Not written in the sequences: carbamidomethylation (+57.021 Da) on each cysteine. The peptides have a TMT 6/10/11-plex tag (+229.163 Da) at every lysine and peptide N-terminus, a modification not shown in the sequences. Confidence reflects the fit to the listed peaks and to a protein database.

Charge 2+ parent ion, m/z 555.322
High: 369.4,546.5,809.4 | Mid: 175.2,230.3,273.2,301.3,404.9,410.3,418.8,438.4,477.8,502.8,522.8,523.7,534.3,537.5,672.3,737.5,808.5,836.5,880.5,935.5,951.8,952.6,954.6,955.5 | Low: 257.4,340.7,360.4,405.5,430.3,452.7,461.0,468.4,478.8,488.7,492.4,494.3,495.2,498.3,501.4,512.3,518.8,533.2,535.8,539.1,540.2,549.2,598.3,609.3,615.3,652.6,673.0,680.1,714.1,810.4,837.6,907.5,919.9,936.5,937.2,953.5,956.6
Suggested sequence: AHGNAGVVR
Match probability: 0.99
Mods: only the fixed ones
Formula: C44[13C]4H81N16[15N]O13
Calculated monoisotopic mass: 1108.6304 Da
Bond coverage: 8 of 8
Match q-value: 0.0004
Organism: Paratrimastix pyriformis
Precursor neutral mass: 1108.629 Da
Order not fixed by the main ion series: none
Fragment annotation: parent-H2O(2+) (546.5), y8 (809.4), b6(2+) (369.4), b7(2+) (418.8), b1 (301.3), b8 (935.5), y7 (672.3), b7 (836.5), b6 (737.5), b2 (438.4), y1 (175.2), a1 (273.2), a2 (410.3), y5 (501.4), b8(2+) (468.4), b3 (495.2), b8 13C (936.5), y8(2+) (405.5), b4 (609.3), y8 13C (810.4), b7 13C (837.6), a8 (907.5), y4 (430.3), y6 (615.3)

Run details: The sample was taken from Paratrimastix pyriformis. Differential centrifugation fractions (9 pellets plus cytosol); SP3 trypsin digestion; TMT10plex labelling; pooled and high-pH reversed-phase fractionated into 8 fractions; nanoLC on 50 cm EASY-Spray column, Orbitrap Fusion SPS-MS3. Experimental condition: material: cells; tmt channels: differential centrifugation subcellular fractions (LOPIT). Proteolysis was carried out with trypsin. Peptides were fragmented with CID and the spectra were recorded on Orbitrap Fusion. Low-resolution MS/MS; allow 0.5 m/z on fragment masses.